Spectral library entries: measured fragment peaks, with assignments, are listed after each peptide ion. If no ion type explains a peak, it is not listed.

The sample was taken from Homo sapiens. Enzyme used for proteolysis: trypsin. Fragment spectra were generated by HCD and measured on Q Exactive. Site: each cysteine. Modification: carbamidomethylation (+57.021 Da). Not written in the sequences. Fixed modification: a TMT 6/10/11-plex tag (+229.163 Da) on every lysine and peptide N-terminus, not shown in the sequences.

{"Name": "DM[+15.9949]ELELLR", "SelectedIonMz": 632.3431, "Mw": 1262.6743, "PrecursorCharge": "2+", "msms": [
  {"m_z": 158.09, "I": 7, "label": "y1-NH3"},
  {"m_z": 175.12, "I": 42, "label": "y1"},
  {"m_z": 230.17, "I": 41, "label": "tag ion"},
  {"m_z": 271.18, "I": 10, "label": "y2-NH3"},
  {"m_z": 288.20, "I": 3, "label": "y2"},
  {"m_z": 317.20, "I": 21, "label": "a1"},
  {"m_z": 345.20, "I": 15, "label": "b1"},
  {"m_z": 384.26, "I": 3, "label": "y3-NH3"},
  {"m_z": 401.29, "I": 13, "label": "y3"},
  {"m_z": 428.23, "I": 2, "label": "b2-CH4SO"},
  {"m_z": 530.33, "I": 3, "label": "y4"},
  {"m_z": 557.28, "I": 14, "label": "b3-CH4SO"},
  {"m_z": 600.35, "I": 100, "label": "precursor-CH4SO^2"},
  {"m_z": 621.27, "I": 4, "label": "b3"},
  {"m_z": 643.41, "I": 9, "label": "y5"},
  {"m_z": 670.36, "I": 10, "label": "b4-CH4SO"},
  {"m_z": 734.36, "I": 3, "label": "b4"},
  {"m_z": 754.44, "I": 3, "label": "y6-H2O"},
  {"m_z": 772.46, "I": 4, "label": "y6"},
  {"m_z": 799.40, "I": 35, "label": "b5-CH4SO"},
  {"m_z": 855.49, "I": 15, "label": "y7-CH4SO"},
  {"m_z": 863.40, "I": 6, "label": "b5"},
  {"m_z": 912.49, "I": 13, "label": "b6-CH4SO"}
]}
Chance of being right: 0.99

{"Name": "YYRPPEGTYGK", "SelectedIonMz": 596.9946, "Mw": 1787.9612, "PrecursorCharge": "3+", "msms": [
  {"m_z": 136.08, "I": 26, "label": "imm(Y)"},
  {"m_z": 230.17, "I": 100, "label": "tag ion"},
  {"m_z": 324.16, "I": 5, "label": "internal-PPE"},
  {"m_z": 356.70, "I": 4, "label": "b3^2"},
  {"m_z": 365.24, "I": 6, "label": "a1"},
  {"m_z": 376.28, "I": 22, "label": "y1"},
  {"m_z": 393.23, "I": 19, "label": "b1"},
  {"m_z": 396.72, "I": 15, "label": "b4-NH3^2"},
  {"m_z": 433.30, "I": 36, "label": "y2"},
  {"m_z": 518.28, "I": 6, "label": "b6^2"},
  {"m_z": 539.29, "I": 11, "label": "y8^2"},
  {"m_z": 556.30, "I": 13, "label": "b2"},
  {"m_z": 695.37, "I": 55, "label": "b3-NH3"},
  {"m_z": 698.88, "I": 5, "label": "y10^2"},
  {"m_z": 712.40, "I": 4, "label": "b3"},
  {"m_z": 736.42, "I": 3, "label": "y5-H2O"},
  {"m_z": 754.43, "I": 25, "label": "y5"},
  {"m_z": 980.53, "I": 4, "label": "y7"},
  {"m_z": 1035.55, "I": 4, "label": "b6"},
  {"m_z": 1077.58, "I": 24, "label": "y8"}
]}
Chance of being right: 0.99

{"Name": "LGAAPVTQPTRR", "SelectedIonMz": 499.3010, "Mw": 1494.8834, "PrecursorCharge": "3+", "msms": [
  {"m_z": 158.09, "I": 5, "label": "y1-NH3"},
  {"m_z": 169.13, "I": 10, "label": "internal-PV-CO"},
  {"m_z": 175.12, "I": 37, "label": "y1"},
  {"m_z": 197.13, "I": 6, "label": "internal-PV"},
  {"m_z": 201.12, "I": 4, "label": "internal-VT"},
  {"m_z": 230.17, "I": 60, "label": "tag ion"},
  {"m_z": 265.16, "I": 10, "label": "y4^2"},
  {"m_z": 280.17, "I": 5, "label": "internal-PVT-H2O"},
  {"m_z": 298.18, "I": 5, "label": "internal-PVT"},
  {"m_z": 315.26, "I": 5, "label": "a1"},
  {"m_z": 343.25, "I": 7, "label": "b1"},
  {"m_z": 355.21, "I": 5, "label": "internal-PTR"},
  {"m_z": 379.72, "I": 5, "label": "y6^2"},
  {"m_z": 400.27, "I": 11, "label": "b2"},
  {"m_z": 443.32, "I": 8, "label": "a3"},
  {"m_z": 469.26, "I": 2, "label": "y8-NH3^2"},
  {"m_z": 471.31, "I": 36, "label": "b3"},
  {"m_z": 477.78, "I": 7, "label": "y8^2"},
  {"m_z": 512.29, "I": 15, "label": "y4-NH3"},
  {"m_z": 514.36, "I": 12, "label": "a4"},
  {"m_z": 529.32, "I": 14, "label": "y4"},
  {"m_z": 542.35, "I": 100, "label": "b4"},
  {"m_z": 577.32, "I": 10, "label": "y11^2"},
  {"m_z": 639.40, "I": 4, "label": "b5"},
  {"m_z": 640.35, "I": 6, "label": "y5-NH3"},
  {"m_z": 710.47, "I": 5, "label": "a6"},
  {"m_z": 738.47, "I": 9, "label": "b6"},
  {"m_z": 741.40, "I": 12, "label": "y6-NH3"},
  {"m_z": 758.43, "I": 6, "label": "y6"},
  {"m_z": 937.52, "I": 7, "label": "y8-NH3"}
]}
Chance of being right: 0.99

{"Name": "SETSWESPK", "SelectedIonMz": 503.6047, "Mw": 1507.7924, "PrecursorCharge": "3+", "msms": [
  {"m_z": 159.09, "I": 84, "label": "imm(W)"},
  {"m_z": 230.17, "I": 51, "label": "tag ion"},
  {"m_z": 237.17, "I": 43, "label": "y2^2"},
  {"m_z": 289.21, "I": 3, "label": "a1"},
  {"m_z": 317.20, "I": 6, "label": "b1"},
  {"m_z": 376.28, "I": 88, "label": "y1"},
  {"m_z": 418.25, "I": 11, "label": "a2"},
  {"m_z": 446.24, "I": 28, "label": "b2"},
  {"m_z": 473.33, "I": 100, "label": "y2"},
  {"m_z": 519.30, "I": 8, "label": "a3"},
  {"m_z": 529.28, "I": 10, "label": "b3-H2O"},
  {"m_z": 542.35, "I": 4, "label": "y3-H2O"},
  {"m_z": 547.29, "I": 35, "label": "b3"},
  {"m_z": 560.36, "I": 39, "label": "y3"},
  {"m_z": 606.33, "I": 27, "label": "a4"},
  {"m_z": 616.31, "I": 31, "label": "b4-H2O"},
  {"m_z": 634.32, "I": 71, "label": "b4"},
  {"m_z": 671.40, "I": 8, "label": "y4-H2O"},
  {"m_z": 689.40, "I": 10, "label": "y4"},
  {"m_z": 792.41, "I": 21, "label": "a5"},
  {"m_z": 820.40, "I": 25, "label": "b5"},
  {"m_z": 921.45, "I": 2, "label": "a6"},
  {"m_z": 949.45, "I": 6, "label": "b6"}
]}
Chance of being right: 0.99